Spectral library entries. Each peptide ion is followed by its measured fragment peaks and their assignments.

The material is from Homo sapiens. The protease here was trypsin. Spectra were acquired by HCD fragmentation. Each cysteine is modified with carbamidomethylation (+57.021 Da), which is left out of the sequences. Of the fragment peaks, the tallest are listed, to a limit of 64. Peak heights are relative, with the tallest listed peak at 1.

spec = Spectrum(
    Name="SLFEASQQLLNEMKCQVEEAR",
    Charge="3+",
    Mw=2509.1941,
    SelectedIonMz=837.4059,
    mz_array=[101.072,102.056,115.087,120.081,128.107,129.102,130.086,136.076,147.113,159.077,173.129,175.119,197.129,198.087,199.108,199.181,201.123,214.155,216.098,227.103,233.164,240.098,242.149,244.093,244.166,246.156,249.123,257.125,277.118,303.170,344.157,348.155,348.192,353.182,355.197,375.198,415.192,457.241,504.242,603.308,697.311,731.368,753.854,810.398,833.382,865.915,874.413,891.398,893.391,929.946,946.468,981.970,982.473,1017.493,1019.493,1067.313,1067.567,1073.497,1082.512,1150.534,1279.575,1393.622,1506.708,1619.781],
    intensity_array=[0.118,0.042,0.039,0.952,0.039,0.202,0.046,0.058,0.053,0.042,1.000,0.112,0.041,0.042,0.084,0.050,0.404,0.062,0.122,0.097,0.044,0.049,0.070,0.057,0.049,0.190,0.225,0.067,0.297,0.057,0.103,0.095,0.084,0.053,0.039,0.085,0.049,0.049,0.129,0.084,0.059,0.081,0.068,0.059,0.040,0.047,0.040,0.287,0.039,0.060,0.040,0.055,0.089,0.107,0.156,0.039,0.066,0.041,0.052,0.126,0.076,0.174,0.100,0.047],
    ann=["Imm-Q","Imm-E","","Imm-F","","","","","","int(AS)","a2","y1","","int(SQ-H2O)","","","b2","int(QL-CO)","int(SQ)","","","","int(QL)","int(NE)","","y2","int(FE-CO)","int(QQ)","int(FE)","","int(SQQ)","int(FEA)","b3","","","y3","int(ASQQ)","int(SQQL)","y4","y5","y11++","y6","y12++","","","y14-NH3++","","y7","","y15-NH3++","","y16++","y16++ iso1","y17++","y8","","","y18-NH3++","","y9","y10","y11","y12",""]
)
Confidence: near certain

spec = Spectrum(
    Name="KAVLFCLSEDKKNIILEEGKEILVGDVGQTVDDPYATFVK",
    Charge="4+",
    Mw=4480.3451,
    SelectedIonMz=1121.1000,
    mz_array=[101.071,110.071,120.081,129.102,130.086,136.076,143.118,147.112,155.081,157.084,167.082,173.128,175.120,183.113,183.149,185.092,185.164,186.088,186.124,199.180,200.139,201.123,213.086,213.159,215.139,226.118,228.134,233.128,252.096,269.124,272.123,288.203,299.208,332.158,345.177,393.249,412.290,415.196,494.297,559.361,565.333,719.388,746.384,824.443,825.452,832.478,871.479,880.496,937.027,940.473,941.478,1001.541,1055.518,1056.507,1072.447,1150.562,1154.582,1155.568,1163.584,1223.620,1255.613,1279.702,1336.727,1461.761],
    intensity_array=[0.151,0.158,0.356,1.000,0.090,0.306,0.096,0.143,0.056,0.055,0.089,0.151,0.184,0.050,0.122,0.134,0.050,0.115,0.050,0.106,0.125,0.097,0.090,0.059,0.117,0.120,0.131,0.099,0.054,0.051,0.102,0.161,0.111,0.102,0.060,0.099,0.118,0.053,0.115,0.134,0.145,0.056,0.060,0.105,0.551,0.050,0.056,0.050,0.053,0.095,0.107,0.051,0.209,0.126,0.099,0.098,0.214,0.138,0.127,0.101,0.184,0.049,0.107,0.052],
    ann=["Imm-Q","","Imm-F","y1-H2O","y1-NH3","Imm-Y","","y1","","","","int(LS-CO)","","b2-NH3","","int(DP-CO)","int(VL-CO)","int(GQ)","int(GK)","","b2","int(LS)","int(DP)","int(VL)","","","int(NI)","","","","int(VGD)","","b3","int(PYA)","","y3","b4","","y4","b5","y5","b6","","","y7","b7","b15-H2O++","b15++","b16++","y8","y8 iso1","b17++","y9","","","","y10","","b10","","y11","b22++","",""]
)
Confidence: very likely